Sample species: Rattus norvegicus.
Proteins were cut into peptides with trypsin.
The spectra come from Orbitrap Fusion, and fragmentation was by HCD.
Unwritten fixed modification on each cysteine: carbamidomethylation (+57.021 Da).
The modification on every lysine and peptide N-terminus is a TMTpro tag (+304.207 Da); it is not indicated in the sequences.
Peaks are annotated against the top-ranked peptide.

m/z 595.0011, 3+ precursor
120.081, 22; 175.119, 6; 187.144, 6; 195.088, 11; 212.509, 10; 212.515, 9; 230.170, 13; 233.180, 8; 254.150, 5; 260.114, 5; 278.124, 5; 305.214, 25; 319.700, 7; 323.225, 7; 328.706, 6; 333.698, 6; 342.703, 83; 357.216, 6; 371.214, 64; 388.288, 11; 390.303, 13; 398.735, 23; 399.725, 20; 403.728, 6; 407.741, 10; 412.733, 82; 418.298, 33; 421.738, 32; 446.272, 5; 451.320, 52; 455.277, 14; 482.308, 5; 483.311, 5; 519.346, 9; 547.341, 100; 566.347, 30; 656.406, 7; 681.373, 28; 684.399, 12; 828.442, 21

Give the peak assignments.
y1 +K (451.320); y2 +D (566.347); y3 +D (681.373); y4 +F (828.442); b1 +L (418.298); b2 +E (547.341); b3 +H (684.399); b3++ (342.703); b4++ +G (371.214); b5++ +T (421.738); b3-H2O++ (333.698); b5-H2O++ (412.733); a1 (390.303); a2 (519.346); a3 (656.406); int HG (195.088); imm(F) (120.081); tag ion (305.214)

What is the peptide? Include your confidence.
* LEHGTLFDDK (confidence 99%)

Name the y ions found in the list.
y1, y2, y3 and y4.

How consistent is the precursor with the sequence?
Calculated m/z 595.0009 implies an error of +0.3 ppm.